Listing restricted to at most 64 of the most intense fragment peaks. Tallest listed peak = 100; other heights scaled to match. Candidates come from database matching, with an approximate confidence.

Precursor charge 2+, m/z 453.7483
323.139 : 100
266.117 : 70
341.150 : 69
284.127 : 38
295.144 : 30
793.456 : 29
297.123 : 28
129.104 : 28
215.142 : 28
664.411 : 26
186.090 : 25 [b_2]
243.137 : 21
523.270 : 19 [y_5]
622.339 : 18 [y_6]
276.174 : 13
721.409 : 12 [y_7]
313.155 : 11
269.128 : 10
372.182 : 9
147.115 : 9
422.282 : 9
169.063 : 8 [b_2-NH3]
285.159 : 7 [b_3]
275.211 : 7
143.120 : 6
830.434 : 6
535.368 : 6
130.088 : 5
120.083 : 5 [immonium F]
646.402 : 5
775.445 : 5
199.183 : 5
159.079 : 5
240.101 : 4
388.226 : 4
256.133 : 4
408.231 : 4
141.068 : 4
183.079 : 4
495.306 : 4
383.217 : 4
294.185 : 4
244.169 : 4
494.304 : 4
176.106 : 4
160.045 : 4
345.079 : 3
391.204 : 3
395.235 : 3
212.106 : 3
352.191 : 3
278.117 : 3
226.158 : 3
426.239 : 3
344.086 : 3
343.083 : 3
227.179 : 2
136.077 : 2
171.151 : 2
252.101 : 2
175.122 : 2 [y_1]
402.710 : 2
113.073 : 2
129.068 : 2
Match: GQVVGFSGR
ID confidence: 90%
Modifications: none; Molecular formula: C39H63N13O12; Calculated monoisotopic mass: 905.4719 Da; Mass error: +11.2 ppm; Explained intensity: 12%; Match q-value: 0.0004; Precursor neutral mass: 905.482 Da

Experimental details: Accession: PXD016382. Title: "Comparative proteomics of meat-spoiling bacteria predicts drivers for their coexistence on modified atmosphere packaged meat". Sample details: material: bacterial cells; medium: meat simulation medium; time: exponential growth phase. The protease used was trypsin. MS/MS on Q Exactive HF-X, fragmentation by HCD.